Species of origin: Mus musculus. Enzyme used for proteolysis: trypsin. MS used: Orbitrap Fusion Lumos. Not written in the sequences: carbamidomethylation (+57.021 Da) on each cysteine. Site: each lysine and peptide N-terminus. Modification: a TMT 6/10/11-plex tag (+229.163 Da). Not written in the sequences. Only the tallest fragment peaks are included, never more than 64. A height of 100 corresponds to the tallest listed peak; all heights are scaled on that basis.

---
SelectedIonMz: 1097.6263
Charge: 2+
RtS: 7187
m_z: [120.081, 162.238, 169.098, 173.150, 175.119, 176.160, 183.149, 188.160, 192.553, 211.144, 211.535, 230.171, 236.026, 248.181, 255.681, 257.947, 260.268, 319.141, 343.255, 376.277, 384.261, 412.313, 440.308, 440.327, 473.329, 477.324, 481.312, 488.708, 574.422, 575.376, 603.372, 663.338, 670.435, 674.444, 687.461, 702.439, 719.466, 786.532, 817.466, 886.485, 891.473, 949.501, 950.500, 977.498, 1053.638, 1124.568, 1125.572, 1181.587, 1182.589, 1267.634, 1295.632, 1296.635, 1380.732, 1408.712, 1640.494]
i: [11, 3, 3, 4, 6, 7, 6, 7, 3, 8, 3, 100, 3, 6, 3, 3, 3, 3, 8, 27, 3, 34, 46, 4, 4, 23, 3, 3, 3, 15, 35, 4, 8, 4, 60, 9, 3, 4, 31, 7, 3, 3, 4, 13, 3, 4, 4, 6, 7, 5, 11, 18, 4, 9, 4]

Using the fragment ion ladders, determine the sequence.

A neutral mass of 2193.238 Da follows from the precursor at m/z 1097.6263 with charge 2+.

y ladder, read from the C-terminal end, beginning with water plus a proton (19.018):
y1 376.277: +357.259 = K(+229.16)
y2 477.324: +101.047 = T
y4 687.461: +210.137 = a gap, perhaps L/I + P
y5 786.532: +99.071 = V
From the last y ion to the whole peptide (MH+): 1407.71 = residues not identified by this step

b ions read from the N-terminal end; the starting point is a proton (1.007):
b2 440.308: +439.301 = a gap, perhaps L/I + P, after taking off the terminal +229.16
b3 603.372: +163.064 = Y
b4 702.439: +99.067 = V
b5 817.466: +115.027 = D
b6 977.498: +160.032 = C(+57.02)
b7 1124.568: +147.070 = F
b8 1181.587: +57.019 = G
b9 1295.632: +114.045 = N
b10 1408.712: +113.080 = L/I

Putting the steps together: [gap 439.301]YVDCFGNLV[gap 210.137]TK. This is not a full sequence. L = Leu or Ile.

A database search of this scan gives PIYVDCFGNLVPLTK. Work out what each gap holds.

439.301 = [+229.1629]-PI (calculated 439.300)
210.137 = PL (calculated 210.137)
The peptide's calculated mass is 2193.227 Da.

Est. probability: 99%
Assigned peaks:
- 120.081: F immonium
- 183.149: internal-PL-CO
- 211.144: internal-PL
- 230.171: cleaved tag
- 319.141: internal-FGN
- 376.277: y1
- 412.313: a2
- 440.308: b2
- 477.324: y2
- 575.376: a3
- 603.372: b3
- 670.435: y4-NH3
- 674.444: a4
- 687.461: y4
- 702.439: b4
- 786.532: y5
- 817.466: b5
- 949.501: a6
- 977.498: b6
- 1124.568: b7
- 1125.572: b7 isotope
- 1181.587: b8
- 1182.589: b8 isotope
- 1267.634: a9
- 1295.632: b9
- 1408.712: b10